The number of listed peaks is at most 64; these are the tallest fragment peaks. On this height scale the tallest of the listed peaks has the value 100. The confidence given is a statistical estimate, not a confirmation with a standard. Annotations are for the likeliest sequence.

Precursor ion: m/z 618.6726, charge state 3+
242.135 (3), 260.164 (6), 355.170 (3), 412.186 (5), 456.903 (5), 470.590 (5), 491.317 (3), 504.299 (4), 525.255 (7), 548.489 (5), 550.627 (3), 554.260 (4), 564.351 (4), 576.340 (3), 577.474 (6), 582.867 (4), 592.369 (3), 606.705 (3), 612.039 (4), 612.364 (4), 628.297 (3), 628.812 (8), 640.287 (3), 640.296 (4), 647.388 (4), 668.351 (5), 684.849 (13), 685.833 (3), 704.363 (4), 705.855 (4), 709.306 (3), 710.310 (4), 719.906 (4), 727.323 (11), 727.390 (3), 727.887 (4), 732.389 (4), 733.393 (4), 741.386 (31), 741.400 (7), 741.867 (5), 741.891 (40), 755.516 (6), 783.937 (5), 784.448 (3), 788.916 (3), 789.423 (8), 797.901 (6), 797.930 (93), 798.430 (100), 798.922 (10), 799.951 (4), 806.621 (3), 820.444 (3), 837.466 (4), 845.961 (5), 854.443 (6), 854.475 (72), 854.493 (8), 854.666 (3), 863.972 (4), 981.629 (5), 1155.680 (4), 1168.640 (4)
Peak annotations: 260.16 -> y2 | 755.52 -> y6 | 564.35 -> y10^2+ | 719.91 -> y13^2+ | 640.29 -> b6 | 727.32 -> b7 | 628.30 -> b12^2+ | 684.85 -> b13^2+ | 741.39 -> b14^2+ | 797.93 -> b15^2+ | 854.48 -> b16^2+ | 709.31 -> b7-H2O | 732.39 -> b14-H2O^2+ | 788.92 -> b15-H2O^2+ | 789.42 -> b15-NH3^2+ | 845.96 -> b16-NH3^2+ | 741.89 -> b14^2+ 13C | 798.43 -> b15^2+ 13C
ID: AGWTHSSPAGFRLLLLQ
Certainty: 0.99
Runners-up: n/a
PTMs: none; Formula: C86H132N24O22; Calculated monoisotopic mass: 1852.9948 Da; Mass error: +0.6 ppm; Explained intensity: 67%; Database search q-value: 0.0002; Taxon: Mus musculus; Order taken from the database: A1-T4, H5-S6, P8-F11

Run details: The sample analysed here came from Mus musculus. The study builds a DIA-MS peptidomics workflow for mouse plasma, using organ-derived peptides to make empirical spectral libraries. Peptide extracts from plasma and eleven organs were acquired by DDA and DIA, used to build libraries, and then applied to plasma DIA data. The sample: material: liver; extract: endogenous peptide extract. Prep note: protease digestion skipped. Data acquired on timsTOF HT.